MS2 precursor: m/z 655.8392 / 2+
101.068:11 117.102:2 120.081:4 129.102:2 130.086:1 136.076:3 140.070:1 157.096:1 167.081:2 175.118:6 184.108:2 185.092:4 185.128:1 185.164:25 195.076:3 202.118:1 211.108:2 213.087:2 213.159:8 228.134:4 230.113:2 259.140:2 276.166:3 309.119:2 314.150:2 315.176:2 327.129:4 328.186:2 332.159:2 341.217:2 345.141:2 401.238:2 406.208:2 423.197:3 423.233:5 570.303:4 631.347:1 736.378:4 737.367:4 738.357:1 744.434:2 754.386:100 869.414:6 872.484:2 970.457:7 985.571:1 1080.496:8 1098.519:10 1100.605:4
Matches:
* IVQTDPSFFTR	99%
Modifications: none | Calculated mass: 1309.6667 Da | Explained intensity: 79% | Cleavages seen: 8 of 10 | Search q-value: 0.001 | Protein match: DUF5723 domain-containing protein (HMPREF9195_00197, A0AA87TFG8) | Position in protein: 219-229 | Observed mass: 1309.664 Da
Assigned peaks:
y1	175.118
y2	276.166
y3	423.233
y4	570.303
y6	754.386
y7	869.414
y8	970.457
y9	1098.519
b2	213.159
b3	341.217
y2-NH3	259.140
y3-NH3	406.208
y6-H2O	736.378
y6-NH3	737.367
a2	185.164
int PS-CO	157.096
int PS-H2O	167.081
int PS	185.092
int QT-CO	202.118
int DP	213.087
int VQ	228.134
int QT	230.113
int PSF-H2O	314.150
int QTD-H2O	327.129
int PSF	332.159
int QTD	345.141
F immonium	120.081

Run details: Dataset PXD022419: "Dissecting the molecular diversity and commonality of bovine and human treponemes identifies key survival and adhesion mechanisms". Recorded for this sample: material: cell pellet. Enzyme: trypsin. What were the spectra measured on? Q Exactive.